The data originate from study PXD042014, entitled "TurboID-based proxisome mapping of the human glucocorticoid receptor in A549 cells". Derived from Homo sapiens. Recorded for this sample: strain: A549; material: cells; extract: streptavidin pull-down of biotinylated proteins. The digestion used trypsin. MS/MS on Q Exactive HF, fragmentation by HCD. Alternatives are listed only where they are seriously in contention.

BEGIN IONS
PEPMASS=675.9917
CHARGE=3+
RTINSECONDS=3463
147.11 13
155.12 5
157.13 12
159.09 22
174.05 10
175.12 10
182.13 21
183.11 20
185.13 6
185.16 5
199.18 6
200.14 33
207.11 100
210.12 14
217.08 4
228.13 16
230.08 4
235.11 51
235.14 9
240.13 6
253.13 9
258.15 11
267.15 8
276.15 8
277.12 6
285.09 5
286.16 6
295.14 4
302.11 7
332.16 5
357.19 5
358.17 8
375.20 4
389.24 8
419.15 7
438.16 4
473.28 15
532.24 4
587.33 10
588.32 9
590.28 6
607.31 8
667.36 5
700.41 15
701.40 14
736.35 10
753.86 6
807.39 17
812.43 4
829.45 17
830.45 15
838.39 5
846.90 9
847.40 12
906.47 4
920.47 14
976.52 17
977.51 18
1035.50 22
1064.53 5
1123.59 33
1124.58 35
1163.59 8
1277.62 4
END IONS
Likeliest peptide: AYVWDNNKDLAEW[Dioxidation]LEK
Estimated confidence: 0.90
Formula: C92H132N22O30 | Calculated monoisotopic mass: 2024.9480 Da | Intensity explained: 43% | Cleavages seen: 12 of 15 | Protein match: Acetyl-CoA carboxylase 1 (ACACA, Q13085) | Protein positions: 2261-2276 | Taxon: Homo sapiens | Measured neutral mass: 2024.953 Da | Stretches of unproven order: A1-Y2, D5-N7
Matched peaks:
207.11 a2
235.11 b2
1035.50 y8
159.09 immonium W
807.39 y6
920.47 y7
147.11 y1
847.40 y13++ isotope
258.15 y2-H2O
736.35 y5
846.90 y13++
276.15 y2
607.31 y4
1163.59 y9
358.17 int(NKD)
389.24 y3
419.15 int(AEW[Dioxidation])
590.28 y4-NH3
753.86 y12++
357.19 int(NNK)
838.39 y13-NH3++
532.24 int(LAEW[Dioxidation])